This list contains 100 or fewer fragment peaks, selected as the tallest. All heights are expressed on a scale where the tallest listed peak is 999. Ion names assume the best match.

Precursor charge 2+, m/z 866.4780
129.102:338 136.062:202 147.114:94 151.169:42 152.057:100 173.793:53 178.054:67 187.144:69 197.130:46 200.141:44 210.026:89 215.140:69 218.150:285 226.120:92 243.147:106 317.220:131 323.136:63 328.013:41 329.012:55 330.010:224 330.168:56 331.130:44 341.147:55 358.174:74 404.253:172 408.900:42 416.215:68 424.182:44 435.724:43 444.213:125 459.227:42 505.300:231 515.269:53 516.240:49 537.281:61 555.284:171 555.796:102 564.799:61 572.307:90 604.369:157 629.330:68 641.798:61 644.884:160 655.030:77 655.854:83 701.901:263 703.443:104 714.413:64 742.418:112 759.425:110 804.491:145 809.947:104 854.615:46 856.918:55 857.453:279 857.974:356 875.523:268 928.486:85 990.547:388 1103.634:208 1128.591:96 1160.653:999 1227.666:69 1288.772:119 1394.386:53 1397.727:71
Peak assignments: 147.11 (y1); 218.15 (y2); 317.22 (y3); 404.25 (y4); 505.30 (y5); 604.37 (y6); 703.44 (y7); 804.49 (y8); 875.52 (y9); 990.55 (y10); 1103.63 (y11); 1160.65 (y12); 1288.77 (y13); 644.88 (y13++); 701.90 (y14++); 759.43 (y15++); 809.95 (y16++); 215.14 (b2); 330.17 (b3); 444.21 (b4); 572.31 (b5); 629.33 (b6); 742.42 (b7); 857.45 (b8); 928.49 (b9); 515.27 (b10++); 1128.59 (b11); 564.80 (b11++); 1227.67 (b12); 129.10 (y1-H2O); 200.14 (y2-H2O); 197.13 (b2-H2O); 555.28 (b5-NH3); 555.80 (b11-H2O++); 655.85 (b13-H2O++); 1397.73 (b14-H2O); 187.14 (a2); 416.22 (a4); 857.97 (precursor-NH3++); 243.15 (internal NK); 358.17 (internal DNK); 459.23 (internal TDNK)
Suggested sequence: LTDNKGLDATVVTSVAK
Confidence: very strong, 99%
Not ruled out: none
Chemical formula: C74H130N20O27; Mass error: +0.0 ppm; Matched intensity: 79%; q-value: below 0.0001; Protein match: Alcohol dehydrogenase (adh, Q99W07); Residues: 225-241; Taxon: Staphylococcus aureus; Observed mass: 1730.941 Da; Stretches of unproven order: none

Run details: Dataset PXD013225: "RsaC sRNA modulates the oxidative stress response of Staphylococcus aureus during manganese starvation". Taxonomy: Staphylococcus aureus. The sample: material: cytoplasmic proteins; method: label-free nanoLC-MS/MS. Protease used: trypsin.